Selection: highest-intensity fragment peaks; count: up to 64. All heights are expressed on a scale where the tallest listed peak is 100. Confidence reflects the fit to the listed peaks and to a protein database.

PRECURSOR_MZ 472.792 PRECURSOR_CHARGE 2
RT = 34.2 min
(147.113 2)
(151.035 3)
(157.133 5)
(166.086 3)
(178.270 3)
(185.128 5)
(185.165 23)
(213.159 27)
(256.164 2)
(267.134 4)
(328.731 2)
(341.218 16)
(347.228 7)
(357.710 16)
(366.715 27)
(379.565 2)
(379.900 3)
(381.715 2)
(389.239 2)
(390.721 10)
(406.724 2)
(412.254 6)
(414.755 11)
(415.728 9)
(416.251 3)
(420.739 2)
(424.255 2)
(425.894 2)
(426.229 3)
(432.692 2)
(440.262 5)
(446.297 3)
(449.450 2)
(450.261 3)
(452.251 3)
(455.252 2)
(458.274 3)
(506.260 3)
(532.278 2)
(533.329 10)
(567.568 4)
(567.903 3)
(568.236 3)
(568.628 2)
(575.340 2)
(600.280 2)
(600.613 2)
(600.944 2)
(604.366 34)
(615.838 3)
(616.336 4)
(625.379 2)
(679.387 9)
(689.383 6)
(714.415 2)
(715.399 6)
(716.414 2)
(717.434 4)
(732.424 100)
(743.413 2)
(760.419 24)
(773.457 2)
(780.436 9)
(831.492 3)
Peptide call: IVQASVSLK (confidence 0.99)
PTMs: none | Molecular formula: C42H77N11O13 | Theoretical neutral mass: 943.5702 Da | Share of listed intensity explained: 61% | Protein: Multidrug resistance-associated protein 1 (ABCC1, P33527) | Organism: Homo sapiens | Order not shown by the fragments: S7-L8
Peaks accounted for:
147.11	y1
185.17	a2
213.16	b2
341.22	b3
347.23	y3
357.71	y7-H2O 2+
366.72	y7 2+
412.25	b4
416.25	y8 2+
446.30	y4
533.33	y5
604.37	y6
714.42	y7-H2O
715.40	y7-NH3
732.42	y7
831.49	y8

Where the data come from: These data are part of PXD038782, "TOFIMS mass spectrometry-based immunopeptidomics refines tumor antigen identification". The sample comes from Homo sapiens. Sample conditions: extract: HLA ligand immunoaffinity purification; method: Orbitrap Fusion Lumos DDA. Digestion protocol: none (no protease). The method of fragmentation was CID.